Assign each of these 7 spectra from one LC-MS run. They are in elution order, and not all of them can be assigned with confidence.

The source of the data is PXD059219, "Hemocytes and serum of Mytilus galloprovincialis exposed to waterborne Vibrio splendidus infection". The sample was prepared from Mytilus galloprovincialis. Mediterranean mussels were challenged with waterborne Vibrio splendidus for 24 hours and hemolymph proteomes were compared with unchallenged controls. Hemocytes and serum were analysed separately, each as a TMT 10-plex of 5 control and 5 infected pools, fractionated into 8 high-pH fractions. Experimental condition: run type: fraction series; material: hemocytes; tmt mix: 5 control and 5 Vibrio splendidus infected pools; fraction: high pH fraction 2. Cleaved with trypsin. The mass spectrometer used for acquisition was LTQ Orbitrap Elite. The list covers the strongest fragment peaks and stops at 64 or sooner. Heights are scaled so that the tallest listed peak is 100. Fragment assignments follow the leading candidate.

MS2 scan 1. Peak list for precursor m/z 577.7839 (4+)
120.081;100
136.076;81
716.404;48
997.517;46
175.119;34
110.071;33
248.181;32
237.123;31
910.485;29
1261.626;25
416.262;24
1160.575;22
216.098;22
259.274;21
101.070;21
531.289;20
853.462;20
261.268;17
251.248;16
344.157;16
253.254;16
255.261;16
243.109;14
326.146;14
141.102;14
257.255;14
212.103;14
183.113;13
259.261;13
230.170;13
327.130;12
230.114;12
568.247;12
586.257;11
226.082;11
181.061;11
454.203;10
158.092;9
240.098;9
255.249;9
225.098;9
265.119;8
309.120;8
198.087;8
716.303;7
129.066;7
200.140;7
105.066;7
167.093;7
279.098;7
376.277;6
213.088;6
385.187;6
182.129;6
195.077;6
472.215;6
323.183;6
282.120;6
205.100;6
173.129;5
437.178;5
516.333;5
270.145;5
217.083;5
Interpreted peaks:
175.119,y1 +R
416.262,y3 +QL
531.289,y4 +D
716.404,y5 +K[+57.0215]
853.462,y6 +H
910.485,y7 +G
997.517,y8 +S
1160.575,y9 +Y
1261.626,y10 +T
243.109,b2 +QN
344.157,b3 +T
472.215,b4 +Q
586.257,b5 +N
158.092,y1-NH3
225.098,b2-H2O
226.082,b2-NH3
326.146,b3-H2O
327.130,b3-NH3
454.203,b4-H2O
568.247,b5-H2O
716.303,b6-NH3
101.070,a1
198.087,internal NT-H2O
212.103,internal TQ-H2O
216.098,internal NT
230.114,internal TQ
237.123,internal TY-CO
265.119,internal TY
282.120,internal SGH
323.183,internal HK[+57.0215]
110.071,immonium H
120.081,immonium F
136.076,immonium Y
Interpretation: QNTQNFSQVTYSGHK[+57.0215]DQLR
Probability correct: 0.65
Close rivals: QNTQNFSQVTYSGH[+57.0215]KDQLR (prob. 0.05)
Too few site-determining ions to place the modification firmly.

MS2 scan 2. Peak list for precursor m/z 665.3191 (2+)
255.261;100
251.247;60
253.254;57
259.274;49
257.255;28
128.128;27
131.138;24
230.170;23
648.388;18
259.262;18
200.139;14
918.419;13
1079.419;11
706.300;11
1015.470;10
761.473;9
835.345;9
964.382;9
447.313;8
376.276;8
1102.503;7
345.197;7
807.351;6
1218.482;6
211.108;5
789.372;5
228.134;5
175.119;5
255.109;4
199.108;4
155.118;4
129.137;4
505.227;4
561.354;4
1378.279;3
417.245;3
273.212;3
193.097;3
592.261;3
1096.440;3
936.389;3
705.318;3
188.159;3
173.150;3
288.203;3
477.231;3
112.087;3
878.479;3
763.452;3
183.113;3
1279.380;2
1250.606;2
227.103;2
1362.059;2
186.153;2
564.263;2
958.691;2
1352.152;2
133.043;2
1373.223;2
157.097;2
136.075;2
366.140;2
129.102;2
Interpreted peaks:
175.119,y1 +R
288.203,y2 +L
417.245,y3 +E
789.372,y6 +QED
918.419,y7 +E
1015.470,y8 +P
1102.503,y9 +S
228.134,b2 +NL
211.108,b2-NH3
200.139,a2
112.087,immonium R-NH3
Interpretation: NLSPEQEDELR
Probability correct: 0.90

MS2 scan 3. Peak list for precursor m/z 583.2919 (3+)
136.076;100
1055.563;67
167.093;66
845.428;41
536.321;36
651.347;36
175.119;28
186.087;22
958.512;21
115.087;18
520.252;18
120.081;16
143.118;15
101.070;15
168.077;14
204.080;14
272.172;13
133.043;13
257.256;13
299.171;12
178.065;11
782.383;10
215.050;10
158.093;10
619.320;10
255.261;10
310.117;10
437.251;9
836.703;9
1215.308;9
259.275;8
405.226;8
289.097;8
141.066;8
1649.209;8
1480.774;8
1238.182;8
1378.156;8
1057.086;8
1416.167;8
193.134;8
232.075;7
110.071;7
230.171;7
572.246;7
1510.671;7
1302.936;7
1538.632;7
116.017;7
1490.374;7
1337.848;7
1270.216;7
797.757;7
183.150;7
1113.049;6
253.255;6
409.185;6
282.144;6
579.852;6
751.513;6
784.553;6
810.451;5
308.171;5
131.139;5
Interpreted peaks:
175.119,y1 +R
437.251,y3 +YV
536.321,y4 +V
651.347,y5 +D
845.428,y6 +H[+57.0215]
958.512,y7 +L
1055.563,y8 +P
232.075,b2 +AC[+57.0215]
158.093,y1-NH3
204.080,a2
186.087,internal QG
289.097,internal C[+57.0215]Q
299.171,internal QGI
308.171,internal LH[+57.0215]
310.117,internal H[+57.0215]D
405.226,internal PLH[+57.0215]
409.185,internal H[+57.0215]DV
520.252,internal PLH[+57.0215]D
572.246,internal H[+57.0215]DVY
619.320,internal PLH[+57.0215]DV
782.383,internal PLH[+57.0215]DVY
101.070,immonium Q
110.071,immonium H
133.043,immonium C(cam)
136.076,immonium Y
Interpretation: AC[+57.0215]QGIYPLH[+57.0215]DVYVR
Probability correct: 0.75

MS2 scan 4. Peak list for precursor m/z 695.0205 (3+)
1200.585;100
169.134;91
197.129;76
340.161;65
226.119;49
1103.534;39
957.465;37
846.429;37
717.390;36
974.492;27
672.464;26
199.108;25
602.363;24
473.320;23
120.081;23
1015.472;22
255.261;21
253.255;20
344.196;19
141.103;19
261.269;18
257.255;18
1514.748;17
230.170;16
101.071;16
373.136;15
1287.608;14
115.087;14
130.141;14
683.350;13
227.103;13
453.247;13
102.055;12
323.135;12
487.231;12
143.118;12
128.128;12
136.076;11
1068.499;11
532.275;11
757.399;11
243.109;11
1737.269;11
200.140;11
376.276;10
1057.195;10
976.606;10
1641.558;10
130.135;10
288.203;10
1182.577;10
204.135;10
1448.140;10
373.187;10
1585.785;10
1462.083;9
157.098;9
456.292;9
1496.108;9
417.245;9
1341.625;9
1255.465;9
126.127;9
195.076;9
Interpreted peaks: -
Interpretation: none found

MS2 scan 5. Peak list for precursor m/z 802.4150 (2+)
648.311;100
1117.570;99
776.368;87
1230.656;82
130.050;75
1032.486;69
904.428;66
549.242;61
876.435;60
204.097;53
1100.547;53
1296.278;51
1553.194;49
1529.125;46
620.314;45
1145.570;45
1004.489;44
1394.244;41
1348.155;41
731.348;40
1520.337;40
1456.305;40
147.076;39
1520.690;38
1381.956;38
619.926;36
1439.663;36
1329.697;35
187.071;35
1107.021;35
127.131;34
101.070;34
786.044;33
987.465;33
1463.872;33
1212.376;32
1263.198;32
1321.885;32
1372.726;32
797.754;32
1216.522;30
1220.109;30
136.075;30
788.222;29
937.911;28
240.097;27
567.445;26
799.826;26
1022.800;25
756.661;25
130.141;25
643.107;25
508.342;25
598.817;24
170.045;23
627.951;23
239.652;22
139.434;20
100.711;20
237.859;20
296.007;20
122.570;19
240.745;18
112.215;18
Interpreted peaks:
147.076,y1 +Q
204.097,y2 +G
549.242,b4
648.311,b5 +V
776.368,b6 +Q
904.428,b7 +Q
1032.486,b8 +Q
1145.570,b9 +L
1329.697,b11 +LA
130.050,y1-NH3
187.071,y2-NH3
620.314,a5
876.435,a7
1004.489,a8
1117.570,a9
101.070,immonium Q
136.075,immonium Y
Interpretation: RN[+0.9840]NYVQQQLLAAGQ
Probability correct: 0.65
Close rivals: RNN[+0.9840]YVQQQLLAAGQ (prob. 0.35)
Too few site-determining ions to place the modification firmly.

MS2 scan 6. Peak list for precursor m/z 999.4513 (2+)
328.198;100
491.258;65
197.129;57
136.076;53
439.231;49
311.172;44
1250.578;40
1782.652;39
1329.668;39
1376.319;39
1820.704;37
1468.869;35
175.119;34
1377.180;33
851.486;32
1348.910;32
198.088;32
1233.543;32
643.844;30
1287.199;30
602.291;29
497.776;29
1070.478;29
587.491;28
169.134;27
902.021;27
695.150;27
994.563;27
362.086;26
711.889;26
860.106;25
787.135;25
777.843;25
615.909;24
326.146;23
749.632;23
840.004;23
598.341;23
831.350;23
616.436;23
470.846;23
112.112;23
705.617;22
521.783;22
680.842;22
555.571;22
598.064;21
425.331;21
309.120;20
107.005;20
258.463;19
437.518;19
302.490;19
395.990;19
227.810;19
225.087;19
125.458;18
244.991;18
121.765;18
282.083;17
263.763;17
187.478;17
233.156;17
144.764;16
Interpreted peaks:
175.119,y1 +R
491.258,y4 +TTN
1070.478,y9
1233.543,y10 +Y
197.129,b2 +[+26.0157]-LG
311.172,b3 +N
439.231,b4 +Q
602.291,b5 +Y
112.112,a1
169.134,a2
136.076,immonium Y
Interpretation: [+26.0157]-LGNQYYYATEYDTTNR
Probability correct: 0.90

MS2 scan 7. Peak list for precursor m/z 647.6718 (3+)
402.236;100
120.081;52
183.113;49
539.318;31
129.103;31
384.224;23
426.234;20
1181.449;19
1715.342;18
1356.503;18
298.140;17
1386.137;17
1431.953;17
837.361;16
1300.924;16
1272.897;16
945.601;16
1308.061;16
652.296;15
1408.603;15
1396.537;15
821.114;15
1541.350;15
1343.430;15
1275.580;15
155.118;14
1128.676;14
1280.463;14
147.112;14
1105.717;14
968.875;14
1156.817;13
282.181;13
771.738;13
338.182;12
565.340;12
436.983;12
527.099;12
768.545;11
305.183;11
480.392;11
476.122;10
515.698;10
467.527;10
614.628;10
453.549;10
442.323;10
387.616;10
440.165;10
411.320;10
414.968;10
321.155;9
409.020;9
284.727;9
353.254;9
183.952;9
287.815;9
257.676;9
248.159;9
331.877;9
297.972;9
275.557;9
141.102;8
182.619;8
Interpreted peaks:
147.112,y1 +K
248.159,y2 +T
305.183,y3 +G
402.236,y4 +P
183.113,b2 +[+26.0157]-VG
298.140,b3 +D
426.234,b4 +K
539.318,b5 +L
129.103,y1-H2O
384.224,y4-H2O
155.118,a2
282.181,internal LPA
120.081,immonium F
Interpretation: [+26.0157]-VGDKLPAVDLFENDPGTK
Probability correct: 0.40